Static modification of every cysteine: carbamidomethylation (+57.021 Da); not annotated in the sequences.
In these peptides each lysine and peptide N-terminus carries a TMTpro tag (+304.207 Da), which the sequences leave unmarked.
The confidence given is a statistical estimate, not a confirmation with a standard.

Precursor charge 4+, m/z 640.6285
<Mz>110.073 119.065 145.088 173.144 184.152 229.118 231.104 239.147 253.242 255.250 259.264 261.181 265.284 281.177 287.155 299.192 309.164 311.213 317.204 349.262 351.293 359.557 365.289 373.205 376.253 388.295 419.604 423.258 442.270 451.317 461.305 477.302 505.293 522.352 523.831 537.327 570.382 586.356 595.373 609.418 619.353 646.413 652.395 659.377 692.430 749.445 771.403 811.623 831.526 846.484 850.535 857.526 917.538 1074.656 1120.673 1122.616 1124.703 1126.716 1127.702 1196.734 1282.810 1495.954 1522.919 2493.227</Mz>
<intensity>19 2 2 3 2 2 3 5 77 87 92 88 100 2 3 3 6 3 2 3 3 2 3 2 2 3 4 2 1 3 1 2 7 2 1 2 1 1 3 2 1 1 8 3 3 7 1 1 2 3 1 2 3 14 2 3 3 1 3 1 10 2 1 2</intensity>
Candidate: AEHKPLVLCGPPGSGK (good, 90%)
Intensity explained: 11%
Bond coverage: 10 of 15
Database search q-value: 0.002
Cleavage: one end was not made by the enzyme
Peak annotations:
y(1)+	451.317
y(3)+	595.373
y(4)+	652.395
y(5)+	749.445
y(6)+	846.484
b(1)+	376.253
b(2)+	505.293
b(4)+	1074.656
b(5)++	586.356
b(7)++	692.430
a(2)+	477.302
H immonium	110.073

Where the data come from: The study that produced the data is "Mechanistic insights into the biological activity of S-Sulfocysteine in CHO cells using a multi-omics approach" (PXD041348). The material is from Cricetulus griseus. Sample conditions: run type: fraction series; strain: CHO-K1 GS; material: cells; extract: tryptic peptides, high pH reversed-phase fraction; fraction: fraction 4. Cleavage enzyme: trypsin. Source instrument: timsTOF Pro.